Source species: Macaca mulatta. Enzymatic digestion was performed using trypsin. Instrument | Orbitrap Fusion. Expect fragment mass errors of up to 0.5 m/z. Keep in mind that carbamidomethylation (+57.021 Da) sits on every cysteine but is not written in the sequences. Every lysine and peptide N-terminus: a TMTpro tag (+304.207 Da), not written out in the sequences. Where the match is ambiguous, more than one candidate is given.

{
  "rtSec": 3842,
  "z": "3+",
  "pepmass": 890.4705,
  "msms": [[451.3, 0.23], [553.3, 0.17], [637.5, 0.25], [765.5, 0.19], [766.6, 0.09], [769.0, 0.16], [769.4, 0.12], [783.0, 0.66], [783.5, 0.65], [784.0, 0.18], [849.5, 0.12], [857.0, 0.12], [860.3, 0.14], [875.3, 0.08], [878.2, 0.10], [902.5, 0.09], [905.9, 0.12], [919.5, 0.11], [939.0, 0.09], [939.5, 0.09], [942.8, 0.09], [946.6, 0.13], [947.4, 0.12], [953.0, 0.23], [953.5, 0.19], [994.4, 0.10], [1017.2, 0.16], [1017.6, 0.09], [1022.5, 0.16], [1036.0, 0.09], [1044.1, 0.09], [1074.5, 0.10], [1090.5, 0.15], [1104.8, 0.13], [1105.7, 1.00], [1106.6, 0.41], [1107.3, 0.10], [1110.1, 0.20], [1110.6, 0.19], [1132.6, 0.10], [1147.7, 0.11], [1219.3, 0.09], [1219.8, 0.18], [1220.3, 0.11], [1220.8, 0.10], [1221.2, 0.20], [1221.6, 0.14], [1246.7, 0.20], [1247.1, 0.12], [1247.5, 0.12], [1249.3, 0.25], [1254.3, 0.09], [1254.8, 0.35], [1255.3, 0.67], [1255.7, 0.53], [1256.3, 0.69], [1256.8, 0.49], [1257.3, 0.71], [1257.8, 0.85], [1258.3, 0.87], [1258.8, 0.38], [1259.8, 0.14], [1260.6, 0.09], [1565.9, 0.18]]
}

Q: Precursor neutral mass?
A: 2668.390 Da. Working: subtract the proton mass 1.00728 from the m/z, then multiply by 3.

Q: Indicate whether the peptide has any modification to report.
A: No reportable modification.

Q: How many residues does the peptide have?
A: A total of 15 residues.

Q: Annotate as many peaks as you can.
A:
y_1	451.3
y_3	637.5
y_4	765.5
y_7	1105.7
y_7++	553.3
y_8++	769.4
y_9++	849.5
y_14++	1147.7
b_7	1132.6
b_8++	783.0
b_10++	860.3
b_11++	953.0
b_12++	1017.2
b_14++	1110.1
y_4 M+1	766.6
y_7 M+1	1106.6

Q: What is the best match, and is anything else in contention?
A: ASFTCTCKPGWQGEK - very high

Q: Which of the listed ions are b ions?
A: b7, b8, b10, b11, b12 and b14.